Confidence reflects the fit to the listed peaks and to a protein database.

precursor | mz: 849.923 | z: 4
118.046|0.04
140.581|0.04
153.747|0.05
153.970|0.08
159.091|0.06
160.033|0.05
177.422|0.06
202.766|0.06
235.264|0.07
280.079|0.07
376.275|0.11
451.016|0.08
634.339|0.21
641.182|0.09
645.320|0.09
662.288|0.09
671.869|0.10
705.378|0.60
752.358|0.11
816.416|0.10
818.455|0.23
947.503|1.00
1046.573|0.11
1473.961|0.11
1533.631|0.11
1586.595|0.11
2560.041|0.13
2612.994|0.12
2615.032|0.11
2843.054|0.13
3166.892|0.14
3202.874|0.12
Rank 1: [TMT6plex]-AFADALEVIPMALSENSGM[Oxidation]NPIQTM[Oxidation]TEVR [35%]; or [TMT6plex]-AFADALEVIPM[Oxidation]ALSENSGMNPIQTM[Oxidation]TEVR [20%]; or something else [45%]
Peak assignments (first sequence): 752.358 (y6+), 634.339 (b4+), 705.378 (b5+), 818.455 (b6+), 947.503 (b7+), 1046.573 (b8+), 816.416 (y7-CH4SO+)

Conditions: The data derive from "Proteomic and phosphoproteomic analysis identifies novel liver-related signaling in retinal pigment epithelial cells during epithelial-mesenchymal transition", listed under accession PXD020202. The sample is from Homo sapiens. Experimental condition: strain: hiPSC-derived retinal pigment epithelium (from IMR-90 fibroblast iPSCs); material: cells. Digestion: trypsin. The experiment used Q Exactive as its mass spectrometer. Multiply charged fragments may be listed at their singly charged m/z, since the data were charge-deconvoluted.